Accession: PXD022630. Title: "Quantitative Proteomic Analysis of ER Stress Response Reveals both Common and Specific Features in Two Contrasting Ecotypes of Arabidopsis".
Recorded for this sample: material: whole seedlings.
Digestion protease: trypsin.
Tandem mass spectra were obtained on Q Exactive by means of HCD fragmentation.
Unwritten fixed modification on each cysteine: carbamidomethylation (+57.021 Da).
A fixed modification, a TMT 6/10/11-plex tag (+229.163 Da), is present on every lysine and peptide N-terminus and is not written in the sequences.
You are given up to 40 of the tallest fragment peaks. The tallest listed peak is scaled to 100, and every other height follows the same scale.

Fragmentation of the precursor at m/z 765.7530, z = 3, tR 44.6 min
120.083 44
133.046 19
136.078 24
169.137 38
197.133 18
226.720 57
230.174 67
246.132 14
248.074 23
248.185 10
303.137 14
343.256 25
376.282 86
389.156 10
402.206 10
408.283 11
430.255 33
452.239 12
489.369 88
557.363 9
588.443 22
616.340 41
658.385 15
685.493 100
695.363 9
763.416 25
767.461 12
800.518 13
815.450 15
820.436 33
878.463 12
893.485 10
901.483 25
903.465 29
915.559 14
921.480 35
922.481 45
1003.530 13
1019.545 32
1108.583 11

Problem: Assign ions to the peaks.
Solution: 376.282 -> y1 +K | 489.369 -> y2 +L | 588.443 -> y3 +V | 685.493 -> y4 +P | 343.256 -> y4++ | 800.518 -> y5 +D | 915.559 -> y6 +D | 430.255 -> b2 +AE | 616.340 -> b3 +W | 763.416 -> b4 +F | 820.436 -> b5 +G | 921.480 -> b6 +T | 903.465 -> b6-H2O | 893.485 -> a6 | 169.137 -> internal PV-CO | 197.133 -> internal PV | 248.074 -> internal SC | 389.156 -> internal CLD | 120.083 -> F immonium | 133.046 -> C(cam) immonium | 230.174 -> cleaved tag

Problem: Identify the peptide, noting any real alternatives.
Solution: AEWFGTVSCLDDPVLK
Match confidence: 99%

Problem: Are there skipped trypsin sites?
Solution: Missed cleavages: none.

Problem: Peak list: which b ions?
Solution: b2, b3, b4, b5 and b6.

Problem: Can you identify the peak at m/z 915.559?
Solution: The ion y6 accounts for m/z 915.559: the last 6 residues (DDPVLK), charge 1+.